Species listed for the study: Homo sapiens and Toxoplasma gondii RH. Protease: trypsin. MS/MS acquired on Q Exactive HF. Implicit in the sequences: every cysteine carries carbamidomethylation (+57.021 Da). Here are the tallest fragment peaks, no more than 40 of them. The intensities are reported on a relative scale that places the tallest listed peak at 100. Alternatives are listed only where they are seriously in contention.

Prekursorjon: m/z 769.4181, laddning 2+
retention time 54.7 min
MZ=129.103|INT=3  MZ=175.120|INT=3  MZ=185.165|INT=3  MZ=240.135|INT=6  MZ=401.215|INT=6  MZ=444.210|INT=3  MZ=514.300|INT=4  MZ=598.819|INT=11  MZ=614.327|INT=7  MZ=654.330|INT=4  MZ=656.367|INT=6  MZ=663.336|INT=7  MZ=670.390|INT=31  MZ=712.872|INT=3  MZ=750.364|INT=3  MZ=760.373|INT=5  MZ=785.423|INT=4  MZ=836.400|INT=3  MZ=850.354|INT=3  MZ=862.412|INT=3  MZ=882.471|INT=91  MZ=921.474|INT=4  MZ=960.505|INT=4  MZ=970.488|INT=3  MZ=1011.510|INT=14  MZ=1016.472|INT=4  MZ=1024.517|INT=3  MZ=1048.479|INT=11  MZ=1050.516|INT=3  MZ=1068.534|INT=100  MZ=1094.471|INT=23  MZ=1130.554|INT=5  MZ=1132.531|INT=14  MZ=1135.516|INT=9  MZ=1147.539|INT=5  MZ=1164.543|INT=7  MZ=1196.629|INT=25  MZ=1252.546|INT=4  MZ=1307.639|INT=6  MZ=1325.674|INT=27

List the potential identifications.
* LVEKGEPDGVLPER, probability 99%

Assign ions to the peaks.
m/z 1068.534: y10
m/z 882.471: y8
m/z 670.390: y6
m/z 1325.674: y12
m/z 1196.629: y11
m/z 1011.510: y9
m/z 598.819: y11²⁺
m/z 663.336: y12²⁺
m/z 656.367: b6
m/z 401.215: y3
m/z 514.300: y4
m/z 785.423: y7
m/z 654.330: y12-H2O²⁺
m/z 712.872: y13²⁺
m/z 185.165: a2
m/z 1050.516: y10-H2O
m/z 175.120: y1
m/z 444.210: int EKGE

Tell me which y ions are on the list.
y1, y3, y4, y6, y7, y8, y9, y10, y11, y12 and y13.

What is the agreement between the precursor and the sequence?
From the calculated m/z, 769.4147, an error of +4.5 ppm follows.

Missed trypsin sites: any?
1: after K4.

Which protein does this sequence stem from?
Putative hydrolase family or acyltransferase family,related protein (BN1205_109460, B6KVV5, Toxoplasma gondii), residues 195 to 208.